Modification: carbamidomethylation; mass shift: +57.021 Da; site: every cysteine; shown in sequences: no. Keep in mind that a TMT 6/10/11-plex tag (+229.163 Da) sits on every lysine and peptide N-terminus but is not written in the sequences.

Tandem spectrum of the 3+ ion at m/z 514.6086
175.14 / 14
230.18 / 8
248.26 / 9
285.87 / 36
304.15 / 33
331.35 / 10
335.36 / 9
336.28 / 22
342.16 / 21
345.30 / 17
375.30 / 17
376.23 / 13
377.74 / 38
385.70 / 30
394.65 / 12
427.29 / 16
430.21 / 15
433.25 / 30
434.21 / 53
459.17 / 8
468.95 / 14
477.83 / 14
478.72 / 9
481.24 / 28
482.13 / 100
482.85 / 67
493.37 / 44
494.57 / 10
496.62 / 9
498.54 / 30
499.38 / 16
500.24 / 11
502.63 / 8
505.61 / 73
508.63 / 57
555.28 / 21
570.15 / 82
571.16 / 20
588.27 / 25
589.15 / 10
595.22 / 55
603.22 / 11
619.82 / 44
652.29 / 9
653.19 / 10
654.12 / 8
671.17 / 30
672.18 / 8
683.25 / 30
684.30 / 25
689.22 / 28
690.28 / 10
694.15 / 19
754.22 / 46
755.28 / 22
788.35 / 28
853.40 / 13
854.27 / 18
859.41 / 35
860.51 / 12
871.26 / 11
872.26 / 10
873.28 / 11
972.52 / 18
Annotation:
- 175.14: y1
- 304.15: y2
- 433.25: y3
- 570.15: y4
- 683.25: y5
- 342.16: y5++
- 754.22: y6
- 377.74: y6++
- 853.40: y7
- 427.29: y7++
- 459.17: b2
- 230.18: b2++
- 588.27: b3
- 689.22: b4
- 788.35: b5
- 394.65: b5++
- 859.41: b6
- 430.21: b6++
- 972.52: b7
- 555.28: b8++
- 619.82: b9++
- 385.70: b5-H2O++
- 477.83: y8++ or b7-H2O++
- 508.63: precursor-H2O+++
- 571.16: y4 isotope
- 589.15: b3 isotope
- 690.28: b4 isotope
- 755.28: y6 isotope
- 860.51: b6 isotope
First choice: TQETVALHEER (very strong, 99%)
Mods: only the fixed ones; Molecular formula: C62[13C]4H109N18[15N]O23; Monoisotopic mass: 1540.8048 Da; Precursor mass error: -0.6 ppm; Explained intensity: 47%; Bonds covered: 9 of 10; Protein: Uncharacterized protein (PAPYR_8600, A0ABQ8UAA4); Position in protein: 146-156; Neutral mass: 1540.804 Da; Stretches of unproven order: T1-Q2

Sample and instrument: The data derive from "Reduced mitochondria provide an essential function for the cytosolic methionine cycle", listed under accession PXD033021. Organism of origin: Paratrimastix pyriformis. Experimental condition: material: cells; tmt channels: differential centrifugation subcellular fractions (LOPIT). Enzyme: trypsin. MS2 spectra: CID, acquired on Orbitrap Fusion. Fragment tolerance: 0.5 m/z.